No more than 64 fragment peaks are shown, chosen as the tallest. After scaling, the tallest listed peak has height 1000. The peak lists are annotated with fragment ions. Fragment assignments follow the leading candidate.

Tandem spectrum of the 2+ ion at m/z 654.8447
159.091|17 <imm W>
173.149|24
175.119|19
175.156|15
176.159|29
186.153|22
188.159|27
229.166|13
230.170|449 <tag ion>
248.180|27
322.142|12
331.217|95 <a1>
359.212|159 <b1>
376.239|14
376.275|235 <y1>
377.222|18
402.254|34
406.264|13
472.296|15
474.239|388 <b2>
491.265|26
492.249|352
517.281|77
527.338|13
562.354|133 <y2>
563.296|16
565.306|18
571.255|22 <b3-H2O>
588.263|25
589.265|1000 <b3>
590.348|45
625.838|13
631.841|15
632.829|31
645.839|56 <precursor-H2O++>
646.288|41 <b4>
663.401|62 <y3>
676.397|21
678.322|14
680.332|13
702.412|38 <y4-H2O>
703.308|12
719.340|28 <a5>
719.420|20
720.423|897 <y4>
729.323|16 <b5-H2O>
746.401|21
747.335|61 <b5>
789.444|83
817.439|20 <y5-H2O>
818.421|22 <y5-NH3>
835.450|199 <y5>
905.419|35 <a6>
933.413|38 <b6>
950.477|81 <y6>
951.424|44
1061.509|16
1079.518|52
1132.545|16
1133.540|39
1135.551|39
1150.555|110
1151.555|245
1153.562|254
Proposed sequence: [TMT6plex]-EDDGTWK[TMT6plex]
Assignment confidence: confident
Monoisotopic mass: 1307.6763 Da
Share of listed intensity explained: 68%
Cleavages seen: 6 of 6
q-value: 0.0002
Protein match: Synaptosomal-associated protein 25 (Snap25, P36975)
Position in protein: 107-113
Protein's organism: Drosophila melanogaster
Observed mass: 1307.675 Da

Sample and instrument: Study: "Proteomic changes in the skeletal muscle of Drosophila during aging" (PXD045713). Organism(s): Drosophila melanogaster. Experimental condition: run type: fraction series; strain: w1118; material: thorax (skeletal muscle), male; mixed conditions: age 1 week and 8 weeks; fraction: 1. Digestion was done with trypsin. MS/MS on Orbitrap Fusion, fragmentation by HCD.